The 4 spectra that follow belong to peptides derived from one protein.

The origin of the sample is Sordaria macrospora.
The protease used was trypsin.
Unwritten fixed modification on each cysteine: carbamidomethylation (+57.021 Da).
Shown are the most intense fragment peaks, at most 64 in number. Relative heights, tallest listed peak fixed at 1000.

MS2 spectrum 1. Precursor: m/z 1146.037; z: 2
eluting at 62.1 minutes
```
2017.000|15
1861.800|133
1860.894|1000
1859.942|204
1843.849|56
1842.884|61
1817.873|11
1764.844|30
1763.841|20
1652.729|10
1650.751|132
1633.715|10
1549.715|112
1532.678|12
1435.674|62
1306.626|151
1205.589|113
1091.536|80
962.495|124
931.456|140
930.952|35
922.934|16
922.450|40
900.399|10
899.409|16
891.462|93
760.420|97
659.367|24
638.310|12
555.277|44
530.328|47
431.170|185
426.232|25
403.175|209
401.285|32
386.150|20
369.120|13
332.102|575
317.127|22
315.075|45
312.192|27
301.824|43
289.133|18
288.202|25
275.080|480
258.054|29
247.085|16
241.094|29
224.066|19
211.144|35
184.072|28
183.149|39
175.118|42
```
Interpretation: NCGVPLTNETNEAMTEEIIR (confidence 0.99)
Marked peaks: 175.12 -> y1, 183.15 -> internal PL-28, 211.14 -> internal PL, 247.09 -> a2, 258.05 -> b2-17, 275.08 -> b2, 288.20 -> y2, 312.19 -> internal PLT, 315.08 -> b3-17, 317.13 -> internal CGV, 332.10 -> b3, 401.29 -> y3, 403.18 -> a4, 426.23 -> internal PLTN, 431.17 -> b4, 530.33 -> y4, 555.28 -> internal PLTNE, 659.37 -> y5, 760.42 -> y6, 891.46 -> y7, 930.95 -> y16^2, 962.50 -> y8, 1091.54 -> y9, 1205.59 -> y10, 1306.63 -> y11, 1435.67 -> y12, 1532.68 -> y13-17, 1549.72 -> y13, 1650.75 -> y14, 1763.84 -> y15, 1764.84 -> y15 M+1, 1842.88 -> y16-18, 1860.89 -> y16, 2017.00 -> y18

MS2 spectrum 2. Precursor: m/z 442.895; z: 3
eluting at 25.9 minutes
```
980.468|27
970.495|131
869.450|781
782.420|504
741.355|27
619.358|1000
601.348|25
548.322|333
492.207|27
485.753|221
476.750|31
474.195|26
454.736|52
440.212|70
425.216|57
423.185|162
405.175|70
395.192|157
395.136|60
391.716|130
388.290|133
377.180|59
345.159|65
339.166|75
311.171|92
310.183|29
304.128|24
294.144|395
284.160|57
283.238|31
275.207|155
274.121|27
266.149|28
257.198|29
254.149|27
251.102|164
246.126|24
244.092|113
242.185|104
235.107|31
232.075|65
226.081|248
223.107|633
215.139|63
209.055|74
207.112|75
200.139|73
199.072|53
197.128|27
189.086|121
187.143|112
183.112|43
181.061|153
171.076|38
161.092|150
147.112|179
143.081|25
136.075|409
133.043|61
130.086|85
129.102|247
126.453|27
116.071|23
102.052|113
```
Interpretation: ENLTSYACLKK (confidence 0.99)
Marked peaks: 129.10 -> y1-18, 130.09 -> y1-17, 133.04 -> imm. C(cam), 136.08 -> imm. Y, 147.11 -> y1, 161.09 -> internal TS-28, 171.08 -> internal TS-18, 187.14 -> internal LT-28, 189.09 -> internal TS, 197.13 -> internal LT-18, 207.11 -> internal YA-28, 215.14 -> internal LT, 223.11 -> internal SY-28, 226.08 -> b2-18, 232.08 -> internal AC, 235.11 -> internal YA, 242.19 -> internal LK, 244.09 -> b2, 246.13 -> internal CL-28, 251.10 -> internal SY, 257.20 -> y2-18, 266.15 -> y4-17^2, 274.12 -> internal CL, 275.21 -> y2, 310.18 -> y5^2, 339.17 -> b3-18, 345.16 -> internal ACL, 388.29 -> y3, 391.72 -> y6^2, 395.14 -> internal YAC, 423.19 -> internal TSYA, 440.21 -> b4-18, 476.75 -> y8-18^2, 485.75 -> y8^2, 548.32 -> y4, 619.36 -> y5, 782.42 -> y6, 869.45 -> y7, 970.50 -> y8

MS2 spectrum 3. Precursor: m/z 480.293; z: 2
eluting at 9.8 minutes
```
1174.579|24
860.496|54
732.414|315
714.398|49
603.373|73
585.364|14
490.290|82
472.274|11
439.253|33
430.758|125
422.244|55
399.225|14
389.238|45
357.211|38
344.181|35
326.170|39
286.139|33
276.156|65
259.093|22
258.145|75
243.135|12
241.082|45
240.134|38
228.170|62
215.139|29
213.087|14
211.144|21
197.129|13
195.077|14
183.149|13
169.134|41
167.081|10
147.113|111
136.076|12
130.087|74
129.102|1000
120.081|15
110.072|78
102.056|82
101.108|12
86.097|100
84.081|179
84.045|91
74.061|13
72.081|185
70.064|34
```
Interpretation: VKELTIEK (confidence 0.99)
Marked peaks: 72.08 -> imm. V, 74.06 -> imm. T, 84.05 -> imm. E-18, 84.08 -> imm. K-17, 86.10 -> imm. L/I, 101.11 -> imm. K, 102.06 -> imm. E, 129.10 -> y1-18, 130.09 -> y1-17, 147.11 -> y1, 197.13 -> internal LT-18, 211.14 -> b2-17, 215.14 -> internal LT, 228.17 -> b2, 243.14 -> internal EL, 258.15 -> y2-18, 276.16 -> y2, 326.17 -> internal ELT-18, 344.18 -> internal ELT, 357.21 -> b3, 389.24 -> y3, 422.24 -> y7-17^2, 430.76 -> y7^2, 472.27 -> y4-18, 490.29 -> y4, 585.36 -> y5-18, 603.37 -> y5, 714.40 -> y6-18, 732.41 -> y6, 860.50 -> y7

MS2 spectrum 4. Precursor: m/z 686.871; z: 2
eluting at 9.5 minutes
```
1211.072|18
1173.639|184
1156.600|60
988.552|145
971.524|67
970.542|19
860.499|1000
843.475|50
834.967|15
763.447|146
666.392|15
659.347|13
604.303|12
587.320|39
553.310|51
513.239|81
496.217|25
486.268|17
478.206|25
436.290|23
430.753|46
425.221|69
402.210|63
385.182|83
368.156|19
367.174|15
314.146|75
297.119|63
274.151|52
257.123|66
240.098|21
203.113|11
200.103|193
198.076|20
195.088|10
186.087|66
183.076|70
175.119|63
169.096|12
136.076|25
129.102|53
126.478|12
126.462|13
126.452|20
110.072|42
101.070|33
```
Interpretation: AQGQQPPLKSYR (confidence 0.99)
Marked peaks: 101.07 -> imm. Q, 136.08 -> imm. Y, 175.12 -> y1, 183.08 -> b2-17, 186.09 -> internal QG, 200.10 -> b2, 240.10 -> b3-17, 257.12 -> b3, 314.15 -> internal QGQ, 367.17 -> b4-18, 368.16 -> b4-17, 385.18 -> b4, 425.22 -> y3, 430.75 -> y7^2, 436.29 -> internal PPLK, 486.27 -> y8-17^2, 496.22 -> b5-17, 513.24 -> b5, 553.31 -> y4, 587.32 -> y10^2, 666.39 -> y5, 763.45 -> y6, 843.48 -> y7-17, 860.50 -> y7, 970.54 -> y8-18, 971.52 -> y8-17, 988.55 -> y8, 1156.60 -> y10-17, 1173.64 -> y10

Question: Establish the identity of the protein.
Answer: CENP-V/GFA domain-containing protein (SMACR_01804, A0A8S9A3H4).

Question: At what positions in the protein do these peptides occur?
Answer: AQGQQPPLKSYR (11-22), ENLTSYACLKK (222-232), NCGVPLTNETNEAMTEEIIR (241-260), VKELTIEK (299-306).

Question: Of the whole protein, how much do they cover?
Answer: 51 of 320 amino acid residues (16%).